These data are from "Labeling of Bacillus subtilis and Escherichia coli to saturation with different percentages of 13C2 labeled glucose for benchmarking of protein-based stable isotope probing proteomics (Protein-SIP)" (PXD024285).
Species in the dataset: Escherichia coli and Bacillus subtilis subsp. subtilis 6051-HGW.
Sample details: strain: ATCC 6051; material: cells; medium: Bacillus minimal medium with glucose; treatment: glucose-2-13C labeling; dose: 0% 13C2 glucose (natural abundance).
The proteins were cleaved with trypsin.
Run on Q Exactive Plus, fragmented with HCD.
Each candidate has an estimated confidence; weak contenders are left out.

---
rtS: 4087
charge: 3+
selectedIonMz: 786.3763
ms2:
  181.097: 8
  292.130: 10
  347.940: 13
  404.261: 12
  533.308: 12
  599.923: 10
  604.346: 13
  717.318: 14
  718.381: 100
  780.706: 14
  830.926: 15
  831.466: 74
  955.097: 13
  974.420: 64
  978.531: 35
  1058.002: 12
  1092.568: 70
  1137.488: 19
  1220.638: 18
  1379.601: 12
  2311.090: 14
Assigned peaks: 404.261 y3 | 533.308 y4 | 604.346 y5 | 718.381 y6 | 831.466 y7 | 978.531 y8 | 1092.568 y9 | 1220.638 y10 | 717.318 b6 | 974.420 b8 | 1137.488 b9 | 1379.601 b11 | 780.706 parent-NH3(3+) | 292.130 int. QY
Assignment: KAEWSDEQYQNFINAETKR - near certain, 99%
Modifications: none; Explained intensity: 85%; Protein's organism: Bacillus subtilis; Observed mass: 2356.107 Da